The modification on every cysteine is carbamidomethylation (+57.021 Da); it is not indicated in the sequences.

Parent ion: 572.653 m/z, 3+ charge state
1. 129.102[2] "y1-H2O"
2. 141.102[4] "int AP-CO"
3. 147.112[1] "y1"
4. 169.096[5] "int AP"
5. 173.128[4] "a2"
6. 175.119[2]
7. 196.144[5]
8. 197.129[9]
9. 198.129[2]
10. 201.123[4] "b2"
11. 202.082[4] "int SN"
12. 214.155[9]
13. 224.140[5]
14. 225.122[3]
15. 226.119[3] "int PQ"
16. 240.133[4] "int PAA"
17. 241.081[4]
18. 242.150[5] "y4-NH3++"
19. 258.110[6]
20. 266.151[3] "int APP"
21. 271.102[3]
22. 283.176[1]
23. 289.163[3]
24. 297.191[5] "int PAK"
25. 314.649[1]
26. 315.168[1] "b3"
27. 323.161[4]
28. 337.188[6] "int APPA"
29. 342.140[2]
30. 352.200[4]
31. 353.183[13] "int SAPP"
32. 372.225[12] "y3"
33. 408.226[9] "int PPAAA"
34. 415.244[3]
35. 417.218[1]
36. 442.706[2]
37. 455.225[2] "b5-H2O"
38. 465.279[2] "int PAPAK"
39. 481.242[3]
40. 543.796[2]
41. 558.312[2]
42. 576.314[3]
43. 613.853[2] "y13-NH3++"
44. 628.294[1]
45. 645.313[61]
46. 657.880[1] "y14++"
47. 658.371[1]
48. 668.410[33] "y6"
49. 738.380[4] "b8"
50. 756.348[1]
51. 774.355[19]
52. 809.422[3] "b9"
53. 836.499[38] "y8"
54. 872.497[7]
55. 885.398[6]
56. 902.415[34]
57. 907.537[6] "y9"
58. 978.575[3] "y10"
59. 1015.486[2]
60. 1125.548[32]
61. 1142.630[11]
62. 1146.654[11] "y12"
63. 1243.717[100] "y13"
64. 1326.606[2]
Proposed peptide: LSNSAPPAAAPAPAKPQK - secure
PTMs: none
Calculated mass: 1714.9366 Da
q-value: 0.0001
Precursor neutral mass: 1714.937 Da
Residues whose order the peaks leave open: L1-S2, P7-A8, P11-A12, P13-K15, P16-Q17

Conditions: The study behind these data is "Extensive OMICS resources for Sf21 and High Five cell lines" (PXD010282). Species listed for the study: Spodoptera frugiperda and Trichoplusia ni. Recorded for this sample: strain: High Five; material: cells; extract: tryptic peptides, high pH reversed-phase prefractionated; method: MaxQuant Andromeda peak list, HCD FTMS. Proteins were digested with trypsin. Note that fragments of known charge are reported as if singly charged.